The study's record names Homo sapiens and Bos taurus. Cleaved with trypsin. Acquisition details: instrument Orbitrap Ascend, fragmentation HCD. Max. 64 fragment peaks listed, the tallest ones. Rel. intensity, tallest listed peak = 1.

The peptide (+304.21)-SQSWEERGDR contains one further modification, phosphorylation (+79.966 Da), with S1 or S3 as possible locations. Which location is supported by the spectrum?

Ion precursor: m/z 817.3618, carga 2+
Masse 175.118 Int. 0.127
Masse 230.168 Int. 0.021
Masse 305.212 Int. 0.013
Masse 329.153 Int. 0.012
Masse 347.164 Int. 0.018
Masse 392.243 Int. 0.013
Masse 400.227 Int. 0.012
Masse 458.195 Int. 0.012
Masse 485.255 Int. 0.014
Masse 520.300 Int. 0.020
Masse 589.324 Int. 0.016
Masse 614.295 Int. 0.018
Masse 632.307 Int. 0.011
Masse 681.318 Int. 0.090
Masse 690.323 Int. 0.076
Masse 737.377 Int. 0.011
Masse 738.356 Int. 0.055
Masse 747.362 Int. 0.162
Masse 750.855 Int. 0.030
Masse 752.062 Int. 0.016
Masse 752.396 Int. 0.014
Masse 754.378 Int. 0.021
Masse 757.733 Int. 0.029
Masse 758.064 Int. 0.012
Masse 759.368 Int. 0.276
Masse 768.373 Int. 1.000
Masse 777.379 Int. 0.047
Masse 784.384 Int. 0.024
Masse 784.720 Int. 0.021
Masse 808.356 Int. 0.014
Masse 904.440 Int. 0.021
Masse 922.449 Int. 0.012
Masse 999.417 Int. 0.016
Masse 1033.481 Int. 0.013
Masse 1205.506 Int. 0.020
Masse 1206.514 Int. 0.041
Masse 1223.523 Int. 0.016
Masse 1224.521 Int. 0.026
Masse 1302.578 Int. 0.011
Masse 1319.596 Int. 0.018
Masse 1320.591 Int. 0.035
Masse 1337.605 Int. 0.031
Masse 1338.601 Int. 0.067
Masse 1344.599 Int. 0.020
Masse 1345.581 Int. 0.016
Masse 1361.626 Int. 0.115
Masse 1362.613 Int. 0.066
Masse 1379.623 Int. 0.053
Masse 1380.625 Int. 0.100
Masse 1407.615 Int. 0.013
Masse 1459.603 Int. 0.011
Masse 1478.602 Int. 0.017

Agreement with b1 at 392.243 and b2 at 520.300 is found for S3 but not for S1. The modified residue is S3: (+304.21)-SQS(+79.97)WEERGDR.

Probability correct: 99%
Peak annotations: 175.118 is y1, 347.164 is y3, 632.307 is y5, 392.243 is b1, 520.300 is b2, 1459.603 is b9, 329.153 is y3-H2O, 485.255 is y4-H2O, 614.295 is y5-H2O, 589.324 is b3-H3PO4, 904.440 is b5-H3PO4, 1033.481 is b6-H3PO4, 1361.626 is b9-H3PO4, 681.318 is b9-H3PO4^2+, 768.373 is parent-H3PO4^2+, 808.356 is parent-H2O^2+, 458.195 is ERGD internal, 305.212 is whole tag